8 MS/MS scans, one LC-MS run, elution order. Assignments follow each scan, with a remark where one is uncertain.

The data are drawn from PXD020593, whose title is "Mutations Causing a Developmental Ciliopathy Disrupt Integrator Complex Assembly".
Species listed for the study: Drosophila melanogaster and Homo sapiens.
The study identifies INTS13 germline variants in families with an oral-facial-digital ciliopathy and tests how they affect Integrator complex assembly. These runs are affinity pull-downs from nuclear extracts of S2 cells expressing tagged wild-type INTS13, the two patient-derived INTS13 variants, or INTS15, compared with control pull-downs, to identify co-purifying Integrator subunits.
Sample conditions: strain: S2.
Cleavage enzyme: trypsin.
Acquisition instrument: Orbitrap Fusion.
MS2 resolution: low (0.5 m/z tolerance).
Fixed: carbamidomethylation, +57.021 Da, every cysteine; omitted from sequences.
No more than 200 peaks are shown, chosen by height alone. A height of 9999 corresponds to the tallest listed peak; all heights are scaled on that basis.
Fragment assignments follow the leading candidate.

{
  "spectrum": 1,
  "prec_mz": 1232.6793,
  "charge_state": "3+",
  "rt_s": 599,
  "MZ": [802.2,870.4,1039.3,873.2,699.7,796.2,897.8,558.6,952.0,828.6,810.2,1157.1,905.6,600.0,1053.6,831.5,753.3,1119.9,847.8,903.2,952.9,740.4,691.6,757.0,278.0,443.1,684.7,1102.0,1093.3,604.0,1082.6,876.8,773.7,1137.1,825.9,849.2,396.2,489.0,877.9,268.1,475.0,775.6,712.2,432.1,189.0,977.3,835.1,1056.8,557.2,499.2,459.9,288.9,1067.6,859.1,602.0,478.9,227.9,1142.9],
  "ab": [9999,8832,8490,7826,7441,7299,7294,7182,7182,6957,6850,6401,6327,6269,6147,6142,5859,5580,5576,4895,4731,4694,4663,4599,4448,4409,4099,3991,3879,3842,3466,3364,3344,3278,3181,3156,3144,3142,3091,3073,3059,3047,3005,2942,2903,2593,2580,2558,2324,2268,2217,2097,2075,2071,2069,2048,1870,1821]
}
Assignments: none made
Match: no confident match

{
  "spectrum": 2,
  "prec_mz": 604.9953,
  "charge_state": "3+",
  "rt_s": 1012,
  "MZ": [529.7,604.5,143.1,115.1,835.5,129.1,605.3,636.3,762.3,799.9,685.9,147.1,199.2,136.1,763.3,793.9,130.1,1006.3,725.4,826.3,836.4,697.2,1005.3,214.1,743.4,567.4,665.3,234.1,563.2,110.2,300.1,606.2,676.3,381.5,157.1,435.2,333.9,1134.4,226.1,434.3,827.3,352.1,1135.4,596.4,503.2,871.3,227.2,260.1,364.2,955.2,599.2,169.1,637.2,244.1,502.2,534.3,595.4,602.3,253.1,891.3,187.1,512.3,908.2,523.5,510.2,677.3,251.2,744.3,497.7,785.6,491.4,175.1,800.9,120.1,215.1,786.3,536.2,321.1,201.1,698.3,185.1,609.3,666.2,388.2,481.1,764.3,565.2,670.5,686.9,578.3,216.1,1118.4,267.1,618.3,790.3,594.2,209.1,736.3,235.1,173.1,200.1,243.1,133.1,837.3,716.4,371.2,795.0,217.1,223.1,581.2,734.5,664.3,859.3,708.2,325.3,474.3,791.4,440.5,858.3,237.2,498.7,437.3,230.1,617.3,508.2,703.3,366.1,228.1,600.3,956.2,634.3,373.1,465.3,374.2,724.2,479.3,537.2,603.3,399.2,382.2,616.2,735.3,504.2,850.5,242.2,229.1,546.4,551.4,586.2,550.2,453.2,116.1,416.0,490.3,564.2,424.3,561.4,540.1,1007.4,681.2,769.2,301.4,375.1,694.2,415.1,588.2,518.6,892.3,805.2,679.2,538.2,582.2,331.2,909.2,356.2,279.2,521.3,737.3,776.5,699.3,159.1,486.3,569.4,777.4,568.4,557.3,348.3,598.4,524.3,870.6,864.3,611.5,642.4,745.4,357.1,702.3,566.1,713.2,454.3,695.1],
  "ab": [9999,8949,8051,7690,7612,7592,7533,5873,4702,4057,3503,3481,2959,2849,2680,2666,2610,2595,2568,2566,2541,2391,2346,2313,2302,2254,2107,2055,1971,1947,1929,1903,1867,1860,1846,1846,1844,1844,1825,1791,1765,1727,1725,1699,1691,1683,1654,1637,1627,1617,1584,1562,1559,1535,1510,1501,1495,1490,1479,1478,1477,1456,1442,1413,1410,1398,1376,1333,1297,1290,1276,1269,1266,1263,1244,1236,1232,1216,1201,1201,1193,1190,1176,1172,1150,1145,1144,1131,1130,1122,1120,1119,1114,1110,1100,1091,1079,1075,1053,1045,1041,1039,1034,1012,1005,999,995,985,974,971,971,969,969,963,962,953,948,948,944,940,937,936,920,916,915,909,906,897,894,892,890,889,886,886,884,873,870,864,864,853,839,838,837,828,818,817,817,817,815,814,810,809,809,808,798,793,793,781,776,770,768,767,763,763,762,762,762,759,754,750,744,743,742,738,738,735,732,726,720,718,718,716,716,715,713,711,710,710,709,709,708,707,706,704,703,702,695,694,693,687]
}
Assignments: 147.1: y1+ +K, 234.1: y2+ +S, 321.1: y3+ +S, 434.3: y4+ +L, 563.2: y5+ +E, 676.3: y6+ +L, 618.3: y11++, 725.4: y13++ +DV, 793.9: y14++ +H, 529.7: y14+++, 850.5: y15++ +L, 364.2: b3+ +LLH, 479.3: b4+ +D, 578.3: b5+ +V, 679.2: b6+ +T, 512.3: b9++ +KDT, 569.4: b10++ +N, 129.1: y1-H2O+, 110.2: immonium H, 564.2: y5+ M+1
Match: LLHDVTKDTNLELSSK
Chance of being right: 0.99
Source protein: Eukaryotic translation initiation factor 3 subunit M (eIF3m, Q7JVI3) | Order taken from the database: K7-T9

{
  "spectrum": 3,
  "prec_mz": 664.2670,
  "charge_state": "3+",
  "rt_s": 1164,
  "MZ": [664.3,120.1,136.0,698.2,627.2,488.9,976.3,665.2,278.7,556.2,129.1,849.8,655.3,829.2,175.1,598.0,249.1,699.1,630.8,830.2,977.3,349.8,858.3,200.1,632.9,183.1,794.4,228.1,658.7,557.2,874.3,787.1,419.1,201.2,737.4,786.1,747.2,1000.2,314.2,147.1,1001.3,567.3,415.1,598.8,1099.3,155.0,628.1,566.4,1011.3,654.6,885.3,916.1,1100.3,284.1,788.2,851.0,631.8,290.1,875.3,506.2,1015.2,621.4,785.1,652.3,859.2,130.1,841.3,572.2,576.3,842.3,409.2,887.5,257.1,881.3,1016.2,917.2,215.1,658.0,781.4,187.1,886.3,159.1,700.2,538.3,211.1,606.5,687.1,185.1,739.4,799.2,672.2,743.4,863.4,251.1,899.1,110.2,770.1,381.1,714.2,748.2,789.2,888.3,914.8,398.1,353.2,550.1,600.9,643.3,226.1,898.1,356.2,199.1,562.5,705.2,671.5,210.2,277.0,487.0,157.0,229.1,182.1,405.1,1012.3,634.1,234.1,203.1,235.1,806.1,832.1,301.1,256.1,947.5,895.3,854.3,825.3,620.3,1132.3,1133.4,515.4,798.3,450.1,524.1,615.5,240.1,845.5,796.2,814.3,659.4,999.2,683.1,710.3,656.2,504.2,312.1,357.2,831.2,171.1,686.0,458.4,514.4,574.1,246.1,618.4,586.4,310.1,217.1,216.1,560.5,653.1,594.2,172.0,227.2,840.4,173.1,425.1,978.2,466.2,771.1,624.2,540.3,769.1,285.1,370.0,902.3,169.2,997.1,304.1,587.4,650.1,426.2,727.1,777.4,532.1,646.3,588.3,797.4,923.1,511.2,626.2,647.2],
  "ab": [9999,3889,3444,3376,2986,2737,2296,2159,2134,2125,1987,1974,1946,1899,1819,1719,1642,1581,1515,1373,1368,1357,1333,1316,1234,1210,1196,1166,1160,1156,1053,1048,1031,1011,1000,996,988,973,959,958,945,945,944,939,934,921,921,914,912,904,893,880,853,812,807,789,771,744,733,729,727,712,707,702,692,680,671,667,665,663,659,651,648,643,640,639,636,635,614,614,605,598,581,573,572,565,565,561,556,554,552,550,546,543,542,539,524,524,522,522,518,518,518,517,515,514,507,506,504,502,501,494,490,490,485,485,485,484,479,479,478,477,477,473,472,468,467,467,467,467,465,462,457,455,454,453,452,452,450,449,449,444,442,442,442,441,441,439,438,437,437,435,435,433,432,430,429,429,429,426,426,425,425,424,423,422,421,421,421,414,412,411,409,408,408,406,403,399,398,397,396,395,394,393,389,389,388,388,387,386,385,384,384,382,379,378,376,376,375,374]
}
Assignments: none made
Match: no reliable match

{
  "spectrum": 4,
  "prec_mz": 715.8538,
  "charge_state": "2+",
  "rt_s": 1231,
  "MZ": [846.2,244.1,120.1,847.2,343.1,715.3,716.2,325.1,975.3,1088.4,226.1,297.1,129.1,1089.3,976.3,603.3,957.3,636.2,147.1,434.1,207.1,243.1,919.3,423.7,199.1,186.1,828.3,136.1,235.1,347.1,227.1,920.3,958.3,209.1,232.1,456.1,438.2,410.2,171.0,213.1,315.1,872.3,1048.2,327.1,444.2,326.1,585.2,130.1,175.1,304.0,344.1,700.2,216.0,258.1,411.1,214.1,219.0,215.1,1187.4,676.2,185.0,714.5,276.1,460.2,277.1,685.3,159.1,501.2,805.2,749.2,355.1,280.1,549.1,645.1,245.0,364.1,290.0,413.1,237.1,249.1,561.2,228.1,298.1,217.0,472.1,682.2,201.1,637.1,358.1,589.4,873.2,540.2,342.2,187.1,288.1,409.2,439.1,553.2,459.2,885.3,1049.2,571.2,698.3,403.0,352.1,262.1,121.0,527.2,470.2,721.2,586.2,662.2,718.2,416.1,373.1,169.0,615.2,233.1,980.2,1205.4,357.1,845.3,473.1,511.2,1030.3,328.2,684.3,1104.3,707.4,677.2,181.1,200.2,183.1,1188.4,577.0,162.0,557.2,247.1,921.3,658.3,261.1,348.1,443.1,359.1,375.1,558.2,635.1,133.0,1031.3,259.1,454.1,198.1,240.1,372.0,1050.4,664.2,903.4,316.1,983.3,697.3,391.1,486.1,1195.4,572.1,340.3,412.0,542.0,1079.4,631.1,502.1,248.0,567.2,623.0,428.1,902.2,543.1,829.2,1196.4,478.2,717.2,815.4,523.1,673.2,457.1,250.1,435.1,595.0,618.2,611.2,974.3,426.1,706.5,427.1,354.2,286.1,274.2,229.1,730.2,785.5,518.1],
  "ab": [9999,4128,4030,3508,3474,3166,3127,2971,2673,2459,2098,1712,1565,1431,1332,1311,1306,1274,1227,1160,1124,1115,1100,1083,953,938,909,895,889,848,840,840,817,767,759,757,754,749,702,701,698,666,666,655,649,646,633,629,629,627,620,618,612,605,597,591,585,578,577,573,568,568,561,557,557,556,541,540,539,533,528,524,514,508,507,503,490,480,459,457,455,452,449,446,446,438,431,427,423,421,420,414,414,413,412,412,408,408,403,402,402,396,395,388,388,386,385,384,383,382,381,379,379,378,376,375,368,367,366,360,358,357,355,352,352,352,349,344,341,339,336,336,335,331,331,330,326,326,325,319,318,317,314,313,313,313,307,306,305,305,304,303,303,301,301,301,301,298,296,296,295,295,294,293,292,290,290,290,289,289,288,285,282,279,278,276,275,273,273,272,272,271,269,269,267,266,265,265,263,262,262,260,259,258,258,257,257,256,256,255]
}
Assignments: 147.1: y1+ +K, 244.1: y2+ +P, 615.2: y5+ +DKQ, 243.1: b2+ +IE, 1187.4: b10+, 129.1: y1-H2O+, 226.1: y2-H2O+
Match: IETVEEDDKQPK
Chance of being right: 0.40

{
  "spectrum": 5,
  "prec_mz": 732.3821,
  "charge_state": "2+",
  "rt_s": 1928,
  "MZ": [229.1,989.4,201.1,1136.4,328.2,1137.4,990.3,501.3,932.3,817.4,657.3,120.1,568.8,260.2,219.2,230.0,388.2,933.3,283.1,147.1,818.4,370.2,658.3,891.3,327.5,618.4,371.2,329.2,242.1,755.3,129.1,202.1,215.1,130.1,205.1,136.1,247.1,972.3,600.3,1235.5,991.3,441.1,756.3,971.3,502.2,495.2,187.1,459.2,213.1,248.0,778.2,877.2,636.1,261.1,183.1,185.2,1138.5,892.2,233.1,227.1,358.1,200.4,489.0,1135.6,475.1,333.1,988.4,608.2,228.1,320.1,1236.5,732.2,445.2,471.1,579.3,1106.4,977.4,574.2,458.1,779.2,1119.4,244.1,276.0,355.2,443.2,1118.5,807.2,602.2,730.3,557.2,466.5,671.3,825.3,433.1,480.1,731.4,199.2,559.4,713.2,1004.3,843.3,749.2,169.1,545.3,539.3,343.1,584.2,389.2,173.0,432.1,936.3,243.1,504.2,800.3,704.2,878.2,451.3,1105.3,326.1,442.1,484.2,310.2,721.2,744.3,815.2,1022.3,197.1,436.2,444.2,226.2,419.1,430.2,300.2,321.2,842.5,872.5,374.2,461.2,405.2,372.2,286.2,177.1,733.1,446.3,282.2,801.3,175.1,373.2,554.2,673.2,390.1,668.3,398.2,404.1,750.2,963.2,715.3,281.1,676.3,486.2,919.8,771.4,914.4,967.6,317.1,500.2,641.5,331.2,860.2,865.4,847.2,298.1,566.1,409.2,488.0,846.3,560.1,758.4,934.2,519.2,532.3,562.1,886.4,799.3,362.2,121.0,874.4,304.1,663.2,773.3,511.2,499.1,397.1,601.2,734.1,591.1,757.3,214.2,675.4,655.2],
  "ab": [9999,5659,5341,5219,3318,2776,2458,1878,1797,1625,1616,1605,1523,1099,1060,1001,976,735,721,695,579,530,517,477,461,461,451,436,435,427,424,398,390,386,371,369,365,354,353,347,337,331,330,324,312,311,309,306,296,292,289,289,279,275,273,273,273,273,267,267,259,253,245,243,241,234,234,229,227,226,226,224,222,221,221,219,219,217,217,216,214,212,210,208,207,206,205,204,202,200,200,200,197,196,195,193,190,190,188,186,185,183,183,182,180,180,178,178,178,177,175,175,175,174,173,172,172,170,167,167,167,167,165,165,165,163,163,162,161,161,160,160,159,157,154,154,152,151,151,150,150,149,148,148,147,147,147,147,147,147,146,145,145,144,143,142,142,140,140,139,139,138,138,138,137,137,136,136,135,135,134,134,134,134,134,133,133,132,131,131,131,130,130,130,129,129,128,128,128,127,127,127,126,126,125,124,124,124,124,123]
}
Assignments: 147.1: y1+ +K, 602.2: y5+, 989.4: y8+ +NLC, 1136.4: y9+ +F, 568.8: y9++, 215.1: b2+ +DV, 328.2: b3+ +L, 475.1: b4+ +F, 129.1: y1-H2O+, 229.1: y2-NH3+, 971.3: y8-H2O+, 1118.5: y9-H2O+, 187.1: a2+, 120.1: immonium F, 990.3: y8+ M+1, 1137.4: y9+ M+1
Match: DVLFNLCENLVK
Chance of being right: 0.55

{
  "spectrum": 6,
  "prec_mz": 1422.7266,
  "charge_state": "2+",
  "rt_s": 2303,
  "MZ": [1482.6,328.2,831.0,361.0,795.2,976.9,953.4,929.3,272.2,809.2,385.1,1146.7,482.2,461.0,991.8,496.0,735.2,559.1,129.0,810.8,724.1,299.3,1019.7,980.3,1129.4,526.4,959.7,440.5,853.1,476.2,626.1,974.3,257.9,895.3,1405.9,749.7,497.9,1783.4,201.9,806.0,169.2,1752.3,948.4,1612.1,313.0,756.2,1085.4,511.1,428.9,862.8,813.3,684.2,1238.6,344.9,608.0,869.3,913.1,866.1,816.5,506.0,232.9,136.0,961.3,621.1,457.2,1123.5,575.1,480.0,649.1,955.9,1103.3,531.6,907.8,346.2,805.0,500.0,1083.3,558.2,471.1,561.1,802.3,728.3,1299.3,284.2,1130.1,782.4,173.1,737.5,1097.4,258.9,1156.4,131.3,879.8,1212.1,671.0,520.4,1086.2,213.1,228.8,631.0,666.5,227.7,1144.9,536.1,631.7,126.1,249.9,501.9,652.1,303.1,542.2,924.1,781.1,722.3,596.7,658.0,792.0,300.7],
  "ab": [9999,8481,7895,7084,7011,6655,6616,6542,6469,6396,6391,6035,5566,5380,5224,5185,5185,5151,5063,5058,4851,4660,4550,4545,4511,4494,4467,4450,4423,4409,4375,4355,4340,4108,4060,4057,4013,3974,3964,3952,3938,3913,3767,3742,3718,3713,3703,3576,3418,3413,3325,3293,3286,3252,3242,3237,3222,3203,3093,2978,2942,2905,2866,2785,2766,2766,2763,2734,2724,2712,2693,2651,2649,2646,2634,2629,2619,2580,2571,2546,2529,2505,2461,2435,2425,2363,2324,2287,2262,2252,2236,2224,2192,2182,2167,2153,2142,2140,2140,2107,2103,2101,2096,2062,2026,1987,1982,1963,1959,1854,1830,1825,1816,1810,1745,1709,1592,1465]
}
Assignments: none made
Match: no confident match

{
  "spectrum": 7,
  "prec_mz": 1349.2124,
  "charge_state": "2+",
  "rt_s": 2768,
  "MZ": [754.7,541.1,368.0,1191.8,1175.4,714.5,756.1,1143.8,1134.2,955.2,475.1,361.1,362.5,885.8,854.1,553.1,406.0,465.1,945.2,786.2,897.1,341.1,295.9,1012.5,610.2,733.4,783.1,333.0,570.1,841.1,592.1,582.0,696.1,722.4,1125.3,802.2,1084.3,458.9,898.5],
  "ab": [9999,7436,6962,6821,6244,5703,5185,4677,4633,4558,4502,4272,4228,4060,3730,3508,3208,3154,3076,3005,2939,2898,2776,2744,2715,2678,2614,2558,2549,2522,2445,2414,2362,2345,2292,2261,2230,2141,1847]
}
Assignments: none made
Match: not identified

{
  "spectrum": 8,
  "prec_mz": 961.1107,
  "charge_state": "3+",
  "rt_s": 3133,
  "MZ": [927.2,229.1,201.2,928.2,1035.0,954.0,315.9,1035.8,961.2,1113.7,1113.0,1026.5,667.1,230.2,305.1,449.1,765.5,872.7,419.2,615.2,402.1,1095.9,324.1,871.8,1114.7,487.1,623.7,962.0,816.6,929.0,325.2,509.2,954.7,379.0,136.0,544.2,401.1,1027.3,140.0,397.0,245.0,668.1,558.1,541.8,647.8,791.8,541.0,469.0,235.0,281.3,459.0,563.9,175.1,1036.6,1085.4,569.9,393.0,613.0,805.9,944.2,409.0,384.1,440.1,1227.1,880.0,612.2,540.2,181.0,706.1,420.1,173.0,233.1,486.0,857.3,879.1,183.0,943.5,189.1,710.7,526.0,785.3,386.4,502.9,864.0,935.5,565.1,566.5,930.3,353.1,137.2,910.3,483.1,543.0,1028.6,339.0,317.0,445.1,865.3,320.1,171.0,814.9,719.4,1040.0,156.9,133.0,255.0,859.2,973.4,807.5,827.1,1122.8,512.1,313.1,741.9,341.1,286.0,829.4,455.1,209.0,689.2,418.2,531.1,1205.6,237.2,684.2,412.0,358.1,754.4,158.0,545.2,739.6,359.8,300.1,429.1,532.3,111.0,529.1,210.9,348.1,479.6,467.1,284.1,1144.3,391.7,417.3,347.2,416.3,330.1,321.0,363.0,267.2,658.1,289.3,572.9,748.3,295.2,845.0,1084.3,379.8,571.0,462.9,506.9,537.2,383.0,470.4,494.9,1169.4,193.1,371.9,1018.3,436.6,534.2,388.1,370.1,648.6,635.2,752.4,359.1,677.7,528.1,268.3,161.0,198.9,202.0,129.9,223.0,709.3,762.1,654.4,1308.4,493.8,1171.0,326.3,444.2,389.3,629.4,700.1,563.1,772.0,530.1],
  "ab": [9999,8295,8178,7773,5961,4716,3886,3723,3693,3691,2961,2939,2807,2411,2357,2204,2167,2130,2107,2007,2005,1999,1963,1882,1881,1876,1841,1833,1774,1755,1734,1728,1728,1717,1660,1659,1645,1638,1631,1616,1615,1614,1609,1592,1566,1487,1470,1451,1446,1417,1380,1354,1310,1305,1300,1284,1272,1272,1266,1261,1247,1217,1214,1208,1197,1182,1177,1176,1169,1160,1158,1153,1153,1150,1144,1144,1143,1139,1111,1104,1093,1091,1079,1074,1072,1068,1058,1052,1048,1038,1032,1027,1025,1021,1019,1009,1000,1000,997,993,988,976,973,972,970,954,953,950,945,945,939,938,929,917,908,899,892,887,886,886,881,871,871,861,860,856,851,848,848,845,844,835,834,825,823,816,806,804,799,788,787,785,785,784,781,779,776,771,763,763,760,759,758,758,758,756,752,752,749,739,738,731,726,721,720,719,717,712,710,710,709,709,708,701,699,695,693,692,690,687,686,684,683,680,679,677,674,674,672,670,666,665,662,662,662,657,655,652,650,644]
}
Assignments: none made
Match: unassigned